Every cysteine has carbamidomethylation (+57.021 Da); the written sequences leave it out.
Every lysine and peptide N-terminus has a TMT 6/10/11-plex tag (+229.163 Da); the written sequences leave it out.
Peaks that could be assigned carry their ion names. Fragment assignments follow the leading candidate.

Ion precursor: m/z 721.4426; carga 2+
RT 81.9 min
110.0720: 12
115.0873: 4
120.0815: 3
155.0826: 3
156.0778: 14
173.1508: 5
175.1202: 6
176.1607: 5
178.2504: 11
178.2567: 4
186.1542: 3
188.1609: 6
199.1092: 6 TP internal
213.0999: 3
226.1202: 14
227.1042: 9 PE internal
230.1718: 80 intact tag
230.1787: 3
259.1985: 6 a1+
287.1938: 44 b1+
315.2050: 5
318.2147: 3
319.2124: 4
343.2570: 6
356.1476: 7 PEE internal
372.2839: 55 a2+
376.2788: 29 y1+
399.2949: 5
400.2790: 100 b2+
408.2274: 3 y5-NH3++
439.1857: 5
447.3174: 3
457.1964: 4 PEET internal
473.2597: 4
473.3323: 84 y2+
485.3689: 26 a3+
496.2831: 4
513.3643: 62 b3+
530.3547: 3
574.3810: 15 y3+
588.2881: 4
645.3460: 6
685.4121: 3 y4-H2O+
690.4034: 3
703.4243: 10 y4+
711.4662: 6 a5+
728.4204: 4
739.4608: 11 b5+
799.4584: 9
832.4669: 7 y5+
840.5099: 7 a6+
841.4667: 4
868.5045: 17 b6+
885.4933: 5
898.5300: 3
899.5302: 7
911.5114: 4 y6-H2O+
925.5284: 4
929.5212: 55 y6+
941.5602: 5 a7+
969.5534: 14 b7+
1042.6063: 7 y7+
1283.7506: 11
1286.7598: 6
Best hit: GLLPEETPK (99%)
PTMs: only the fixed ones
Elemental formula: C60[13C]8H114N12[15N]2O19
Theoretical neutral mass: 1440.8594 Da
Mass error: +7.8 ppm
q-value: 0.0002
Taxon: Desulfitobacterium hafniense
Observed mass: 1440.871 Da
Residues the ladder does not order: none

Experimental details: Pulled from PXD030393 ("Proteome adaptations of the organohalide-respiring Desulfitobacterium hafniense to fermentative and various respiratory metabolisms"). organism=Desulfitobacterium hafniense DCB-2. The sample: strain: DCB-2; material: cells; extract: OFF-Gel peptide fraction; fraction: 02. Digestion was done with trypsin. Fragmentation was carried out by HCD, with Orbitrap Fusion Lumos as the instrument.